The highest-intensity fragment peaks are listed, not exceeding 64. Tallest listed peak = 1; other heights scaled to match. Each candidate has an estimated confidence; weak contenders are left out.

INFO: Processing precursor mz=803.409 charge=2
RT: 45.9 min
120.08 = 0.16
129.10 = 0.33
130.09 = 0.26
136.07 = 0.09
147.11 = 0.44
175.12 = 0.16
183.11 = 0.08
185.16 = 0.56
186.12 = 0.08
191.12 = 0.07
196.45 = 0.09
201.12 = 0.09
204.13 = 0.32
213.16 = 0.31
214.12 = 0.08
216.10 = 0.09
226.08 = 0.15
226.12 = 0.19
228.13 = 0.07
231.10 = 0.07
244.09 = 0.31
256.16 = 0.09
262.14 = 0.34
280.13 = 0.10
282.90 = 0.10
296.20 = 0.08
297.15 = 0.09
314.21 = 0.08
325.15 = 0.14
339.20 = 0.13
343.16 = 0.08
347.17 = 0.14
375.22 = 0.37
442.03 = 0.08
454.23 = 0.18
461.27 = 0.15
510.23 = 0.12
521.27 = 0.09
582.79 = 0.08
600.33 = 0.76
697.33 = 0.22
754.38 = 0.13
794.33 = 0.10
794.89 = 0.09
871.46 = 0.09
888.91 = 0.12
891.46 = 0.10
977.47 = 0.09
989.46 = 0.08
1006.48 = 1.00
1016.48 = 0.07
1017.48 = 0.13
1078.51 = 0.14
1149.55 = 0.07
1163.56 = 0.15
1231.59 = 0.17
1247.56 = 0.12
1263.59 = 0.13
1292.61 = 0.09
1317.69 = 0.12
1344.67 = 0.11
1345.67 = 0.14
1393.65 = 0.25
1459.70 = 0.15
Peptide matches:
1. VLTEYERDPQLDK, 0.99
Chemical formula: C70H112N18O25
Calculated mass: 1604.8046 Da
Explained intensity: 62%
Cleavages seen: 9 of 12
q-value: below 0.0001
Species: Sparus aurata
Explained peaks: 147.11 [y(1)], 262.14 [y(2)], 375.22 [y(3)], 600.33 [y(5)], 871.46 [y(7)], 1163.56 [y(9)], 1292.61 [y(10)], 1393.65 [y(11)], 697.33 [y(11) 2+], 213.16 [b(2)], 314.21 [b(3)], 891.46 [b(7)], 1006.48 [b(8)], 1231.59 [b(10)], 1344.67 [b(11)], 1459.70 [b(12)], 129.10 [y(1)-H2O], 130.09 [y(1)-NH3], 296.20 [b(3)-H2O], 989.46 [b(8)-NH3], 185.16 [a(2)], 794.89 [prec-NH3 2+], 226.12 [internal PQ], 231.10 [internal TE], 339.20 [internal PQL], 454.23 [internal DPQL], 136.07 [Imm-Y], 1345.67 [b(11) iso1]
Further peaks fit a co-eluting peptide: ENVNATENC[+57.0215]ISAVGK, 2+, precursor 803.38. Ions: 204.13 [y(2)], 244.09 [b(2)], 343.16 [b(3)], 461.27 [y(5)], 977.47 [y(9)], 1078.51 [y(10)], 1149.55 [y(11)], 1263.59 [y(12)]

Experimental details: The sample was obtained from Sparus aurata. The sample: material: skin mucus; treatment: hypoxia. The digestion used trypsin. Instrument of acquisition: Q Exactive.